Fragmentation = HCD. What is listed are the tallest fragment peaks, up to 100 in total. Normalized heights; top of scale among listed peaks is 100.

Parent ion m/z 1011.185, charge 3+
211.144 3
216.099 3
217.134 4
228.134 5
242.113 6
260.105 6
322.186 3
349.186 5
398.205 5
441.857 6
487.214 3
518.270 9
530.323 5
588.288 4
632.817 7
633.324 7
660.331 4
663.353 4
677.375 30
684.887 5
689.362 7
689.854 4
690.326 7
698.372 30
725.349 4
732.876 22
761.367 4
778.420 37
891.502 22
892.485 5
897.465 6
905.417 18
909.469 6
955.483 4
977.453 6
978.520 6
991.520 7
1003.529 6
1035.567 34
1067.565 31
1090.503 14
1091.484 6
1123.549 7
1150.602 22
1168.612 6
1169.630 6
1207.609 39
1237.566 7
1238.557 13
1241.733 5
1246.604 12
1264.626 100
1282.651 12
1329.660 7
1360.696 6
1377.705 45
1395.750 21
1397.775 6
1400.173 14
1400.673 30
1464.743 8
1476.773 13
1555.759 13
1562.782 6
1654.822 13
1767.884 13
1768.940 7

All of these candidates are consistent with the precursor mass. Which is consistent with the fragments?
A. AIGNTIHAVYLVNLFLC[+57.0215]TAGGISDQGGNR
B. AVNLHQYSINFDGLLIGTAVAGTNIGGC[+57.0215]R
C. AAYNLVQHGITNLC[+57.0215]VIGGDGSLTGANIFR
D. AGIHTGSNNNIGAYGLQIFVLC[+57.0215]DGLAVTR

C - AAYNLVQHGITNLC[+57.0215]VIGGDGSLTGANIFR.

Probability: 99%
Marked peaks:
- 1264.626: y13
- 1377.705: y14
- 1207.609: y12
- 778.420: y7
- 1035.567: y10
- 1067.565: b10
- 698.372: b13 2+
- 677.375: y6
- 891.502: y8
- 1150.602: y11
- 1395.750: b13
- 1476.773: y15
- 1555.759: b14
- 1654.822: b15
- 1282.651: b12
- 1246.604: y13-H2O
- 633.324: b12-NH3 2+
- 689.362: y14 2+
- 632.817: y13 2+
- 260.105: internal C[+57.0215]V
- 1360.696: y14-NH3
- 1168.612: b11
- 978.520: y9
- 897.465: b8
- 909.469: y26 3+
- 228.134: internal NL
- 689.854: b13-NH3 2+
- 322.186: y2
- 216.099: internal TN